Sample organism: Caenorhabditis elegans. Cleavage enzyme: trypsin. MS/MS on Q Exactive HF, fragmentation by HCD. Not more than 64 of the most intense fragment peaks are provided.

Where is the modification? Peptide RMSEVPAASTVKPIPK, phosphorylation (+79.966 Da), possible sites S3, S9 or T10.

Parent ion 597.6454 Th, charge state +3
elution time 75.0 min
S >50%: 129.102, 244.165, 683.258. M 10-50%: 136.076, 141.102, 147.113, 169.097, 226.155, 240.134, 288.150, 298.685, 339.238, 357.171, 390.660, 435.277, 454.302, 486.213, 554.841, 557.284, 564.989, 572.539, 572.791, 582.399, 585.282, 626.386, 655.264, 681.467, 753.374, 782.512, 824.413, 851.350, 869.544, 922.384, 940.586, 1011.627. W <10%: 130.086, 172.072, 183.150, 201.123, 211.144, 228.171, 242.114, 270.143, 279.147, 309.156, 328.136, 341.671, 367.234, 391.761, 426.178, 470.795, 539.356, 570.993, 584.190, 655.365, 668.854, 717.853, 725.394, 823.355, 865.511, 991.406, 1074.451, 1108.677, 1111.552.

site: S3 | peptide: RMS[+79.9663]EVPAASTVKPIPK. The observation of b5 at 683.258, b7 at 851.350 and y8 at 869.544 is consistent with S3 and inconsistent with S9. On the basis of b5 at 683.258, b7 at 851.350 and y8 at 869.544, the site that fits is S3, not T10.

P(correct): 99%
Interpreted peaks: {"y1-H2O": 129.102, "y1-NH3": 130.086, "internal PA-CO": 141.102, "y1": 147.113, "internal PA": 169.097, "internal PI-CO": 183.150, "internal TV": 201.123, "internal PI": 211.144, "y2-H2O": 226.155, "internal VK": 228.171, "internal PAA": 240.134, "y2": 244.165, "b2": 288.150, "y3-H2O": 339.238, "b6-H3PO4++": 341.671, "b3-H3PO4": 357.171, "b6++": 390.660, "y7++": 391.761, "b7++": 426.178, "y8++": 435.277, "y4": 454.302, "y9++": 470.795, "b4-H3PO4": 486.213, "y11++": 554.841, "precursor-H3PO4+++": 564.989, "y5": 582.399, "b4": 584.190, "b5-H3PO4": 585.282, "a5": 655.264, "b13-H3PO4++": 668.854, "y6": 681.467, "b5": 683.258, "b13++": 717.853, "b14-H3PO4++": 725.394, "b7-H3PO4": 753.374, "y7": 782.512, "a7": 823.355, "b8-H3PO4": 824.413, "b7": 851.350, "y8": 869.544, "b8": 922.384, "y9": 940.586, "b9-H2O": 991.406, "y10": 1011.627, "y11": 1108.677, "b11-H3PO4": 1111.552}